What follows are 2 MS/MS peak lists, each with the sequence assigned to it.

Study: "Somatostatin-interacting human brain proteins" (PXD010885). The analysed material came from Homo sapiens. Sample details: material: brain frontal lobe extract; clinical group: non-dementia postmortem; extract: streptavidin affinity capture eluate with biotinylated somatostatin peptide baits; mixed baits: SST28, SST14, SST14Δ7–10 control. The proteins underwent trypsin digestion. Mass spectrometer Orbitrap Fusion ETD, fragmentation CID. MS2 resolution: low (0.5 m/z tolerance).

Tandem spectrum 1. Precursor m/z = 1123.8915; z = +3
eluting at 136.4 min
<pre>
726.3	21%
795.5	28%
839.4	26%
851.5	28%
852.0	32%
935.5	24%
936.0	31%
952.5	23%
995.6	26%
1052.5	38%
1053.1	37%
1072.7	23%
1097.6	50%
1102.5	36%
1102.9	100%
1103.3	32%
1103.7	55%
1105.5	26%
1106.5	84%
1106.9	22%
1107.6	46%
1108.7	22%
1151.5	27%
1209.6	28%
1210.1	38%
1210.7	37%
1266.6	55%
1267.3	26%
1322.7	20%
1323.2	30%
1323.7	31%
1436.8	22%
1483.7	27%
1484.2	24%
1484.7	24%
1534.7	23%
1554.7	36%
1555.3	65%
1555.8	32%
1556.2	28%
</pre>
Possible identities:
- [iTRAQ8plex]-VLYDAEISQIHQSVTDTNVILSM[Oxidation]DN[Deamidated]SR: 0.90
Monoisotopic mass: 3368.6713 Da
Matched intensity: 42%
Neutral mass: 3368.653 Da
Order taken from the database: L2-D4, A5-E6, I7-Q9, H11-Q12, S13-D16, N18-V19, S22-N25, S26-R27
What each peak is:
726.3 y6
795.5 b4
839.4 y7
851.5 b12 2+
935.5 b14-H2O 2+ or y8-NH3
952.5 y8
995.6 b6
1052.5 b16 2+
1102.9 b17 2+
1151.5 b18-H2O 2+ or b18-NH3 2+
1210.1 b19 2+
1266.6 y11
1323.2 b21 2+
1323.7 b9
1436.8 b10
1483.7 y26 2+
1554.7 b25 2+

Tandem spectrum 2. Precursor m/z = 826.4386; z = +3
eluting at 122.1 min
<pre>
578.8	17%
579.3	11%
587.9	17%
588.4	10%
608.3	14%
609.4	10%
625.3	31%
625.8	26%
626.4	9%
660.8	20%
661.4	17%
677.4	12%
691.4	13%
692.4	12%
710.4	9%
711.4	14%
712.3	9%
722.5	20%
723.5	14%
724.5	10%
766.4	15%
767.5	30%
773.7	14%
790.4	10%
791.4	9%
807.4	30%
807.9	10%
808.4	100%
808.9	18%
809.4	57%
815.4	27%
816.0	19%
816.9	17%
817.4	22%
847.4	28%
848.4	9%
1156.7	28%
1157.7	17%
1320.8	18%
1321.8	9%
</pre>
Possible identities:
- [iTRAQ8plex]-IM[Oxidation]DQAITVGAPVIGLN[Deamidated]DSGGAR via the M+1 peak: 0.90
Monoisotopic mass: 2475.2946 Da
Matched intensity: 39%
Neutral mass: 2476.294 Da (M+1 peak)
Order taken from the database: I1-Q4, A5-G9, P11-I13, N16-R22
What each peak is:
578.8 y12 2+
625.3 b9 2+
677.4 y7
790.4 y8
808.4 b4
815.4 b13 2+
847.4 y9
848.4 y9 isotope
1156.7 y12
1157.7 y12 isotope
1320.8 b10
1321.8 b10 isotope